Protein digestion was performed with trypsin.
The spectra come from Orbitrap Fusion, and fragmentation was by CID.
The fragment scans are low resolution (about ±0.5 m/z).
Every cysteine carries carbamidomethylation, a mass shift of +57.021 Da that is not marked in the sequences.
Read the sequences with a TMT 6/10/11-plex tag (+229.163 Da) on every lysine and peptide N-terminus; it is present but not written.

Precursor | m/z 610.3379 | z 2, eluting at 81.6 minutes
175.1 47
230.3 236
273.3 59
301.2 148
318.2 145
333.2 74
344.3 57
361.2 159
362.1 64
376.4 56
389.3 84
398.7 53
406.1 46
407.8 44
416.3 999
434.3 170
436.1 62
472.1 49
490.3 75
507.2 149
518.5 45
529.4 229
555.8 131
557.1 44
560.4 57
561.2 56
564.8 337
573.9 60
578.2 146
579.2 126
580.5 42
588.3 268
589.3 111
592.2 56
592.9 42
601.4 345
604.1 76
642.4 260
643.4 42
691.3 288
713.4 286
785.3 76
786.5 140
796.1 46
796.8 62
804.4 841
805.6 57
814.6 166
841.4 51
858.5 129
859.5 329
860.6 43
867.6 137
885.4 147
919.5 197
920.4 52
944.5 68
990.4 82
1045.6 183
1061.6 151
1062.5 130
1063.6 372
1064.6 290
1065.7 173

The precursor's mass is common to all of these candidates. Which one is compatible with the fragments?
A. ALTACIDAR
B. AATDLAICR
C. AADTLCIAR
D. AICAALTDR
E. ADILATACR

It's E: ADILATACR. Matched b and y ions by option: 6 for A, 6 for B, 5 for C, 5 for D and 15 for E.

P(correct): 0.99
Assignments:
175.1 y1
273.3 a1
301.2 b1
318.2 y2-NH3
406.1 y3
416.3 b2
490.3 y4-NH3
507.2 y4
529.4 b3
560.4 y5-H2O
578.2 y5
601.4 prec-H2O 2+
642.4 b4
643.4 b4 isotope
691.3 y6
713.4 b5
804.4 y7
814.6 b6
885.4 b7
919.5 y8
920.4 y8 isotope
1045.6 b8